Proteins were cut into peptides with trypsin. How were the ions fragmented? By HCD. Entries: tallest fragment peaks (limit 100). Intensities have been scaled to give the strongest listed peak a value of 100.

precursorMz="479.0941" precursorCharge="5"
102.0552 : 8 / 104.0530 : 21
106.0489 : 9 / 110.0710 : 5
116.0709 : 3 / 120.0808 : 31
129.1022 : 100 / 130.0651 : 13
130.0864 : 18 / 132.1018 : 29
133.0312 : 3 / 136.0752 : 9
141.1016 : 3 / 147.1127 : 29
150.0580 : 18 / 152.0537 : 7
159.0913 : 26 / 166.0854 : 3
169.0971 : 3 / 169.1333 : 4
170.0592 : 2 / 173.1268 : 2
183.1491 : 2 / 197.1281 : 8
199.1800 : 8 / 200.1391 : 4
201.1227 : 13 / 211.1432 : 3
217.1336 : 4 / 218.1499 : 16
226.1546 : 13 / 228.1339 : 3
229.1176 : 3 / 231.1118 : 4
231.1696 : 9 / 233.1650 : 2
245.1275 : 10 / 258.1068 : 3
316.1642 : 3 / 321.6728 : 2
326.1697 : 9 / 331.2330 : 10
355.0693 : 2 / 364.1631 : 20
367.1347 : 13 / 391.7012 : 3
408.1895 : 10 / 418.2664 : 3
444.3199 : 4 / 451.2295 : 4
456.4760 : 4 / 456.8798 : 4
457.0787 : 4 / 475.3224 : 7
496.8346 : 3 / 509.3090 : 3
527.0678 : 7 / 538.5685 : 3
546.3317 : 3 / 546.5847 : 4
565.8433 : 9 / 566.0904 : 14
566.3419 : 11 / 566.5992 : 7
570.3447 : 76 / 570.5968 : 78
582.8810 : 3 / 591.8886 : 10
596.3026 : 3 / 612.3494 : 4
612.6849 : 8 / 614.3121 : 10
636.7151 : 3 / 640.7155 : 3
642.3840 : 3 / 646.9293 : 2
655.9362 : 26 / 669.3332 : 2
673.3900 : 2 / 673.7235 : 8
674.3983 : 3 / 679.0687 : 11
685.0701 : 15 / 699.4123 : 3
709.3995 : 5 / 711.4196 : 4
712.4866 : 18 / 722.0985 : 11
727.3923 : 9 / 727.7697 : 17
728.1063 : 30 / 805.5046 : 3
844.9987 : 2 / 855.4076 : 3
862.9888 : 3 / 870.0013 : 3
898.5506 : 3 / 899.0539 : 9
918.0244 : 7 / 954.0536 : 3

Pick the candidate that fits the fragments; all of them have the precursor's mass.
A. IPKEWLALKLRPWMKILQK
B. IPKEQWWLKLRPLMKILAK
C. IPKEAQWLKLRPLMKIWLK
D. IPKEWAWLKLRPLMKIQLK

Candidate B. b and y ions that find a matching peak: 4 for A, 14 for B, 5 for C and 5 for D.

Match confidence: secure
Annotation: y1-H2O at 129.1022; y17+++ isotope at 728.1063; y1 at 147.1127; y11++ at 655.9362; imm(W) at 159.0913; imm(M) at 104.0530; y12++ at 712.4866; y1-NH3 at 130.0864; y17+++ at 727.7697; y2 at 218.1499; y16+++ at 685.0701; y2-NH3 at 201.1227; y10++ at 591.8886; y3 at 331.2330; imm(E) at 102.0552; y12+++ at 475.3224; y18^5 at 456.4760; y2-H2O at 200.1391; y4 at 444.3199; b2 at 211.1432; y13++ at 805.5046; int PKEQWW at 855.4076; y14++ at 898.5506; int PKEQW at 669.3332; a2 at 183.1491; b13++ at 844.9987